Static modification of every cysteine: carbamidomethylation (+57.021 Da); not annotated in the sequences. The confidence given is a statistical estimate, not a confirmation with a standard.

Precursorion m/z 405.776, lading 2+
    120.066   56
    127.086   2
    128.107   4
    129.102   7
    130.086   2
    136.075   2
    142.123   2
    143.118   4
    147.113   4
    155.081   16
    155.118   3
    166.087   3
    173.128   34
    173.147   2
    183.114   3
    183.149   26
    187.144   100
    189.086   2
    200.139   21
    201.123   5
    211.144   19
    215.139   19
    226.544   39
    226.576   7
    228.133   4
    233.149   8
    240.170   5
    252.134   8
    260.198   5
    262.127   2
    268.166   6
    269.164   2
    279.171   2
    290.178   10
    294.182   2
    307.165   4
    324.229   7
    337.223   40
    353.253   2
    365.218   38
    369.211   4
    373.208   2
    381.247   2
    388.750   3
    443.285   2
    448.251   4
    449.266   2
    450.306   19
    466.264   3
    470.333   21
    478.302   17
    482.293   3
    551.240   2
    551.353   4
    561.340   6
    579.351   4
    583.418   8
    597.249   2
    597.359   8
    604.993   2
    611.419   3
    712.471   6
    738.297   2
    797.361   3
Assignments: {"147.113": "y1", "260.198": "y2", "470.333": "y4", "583.418": "y5", "228.133": "b2", "551.353": "b5", "129.102": "y1-18", "130.086": "y1-17", "200.139": "a2"}
Peptide: NLLPLLK
Confidence: 85%
Other candidates: none close
Mods: none | Theoretical neutral mass: 809.5375 Da | Matched intensity: 12% | Cleavages seen: 4 of 6 | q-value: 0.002

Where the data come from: Taxonomy: Fervidobacterium pennivorans DSM 9078. Sample details: strain: DSM 9078; genome: CP003260. The digestion used trypsin. Tandem mass spectra were obtained on Orbitrap Exploris 480.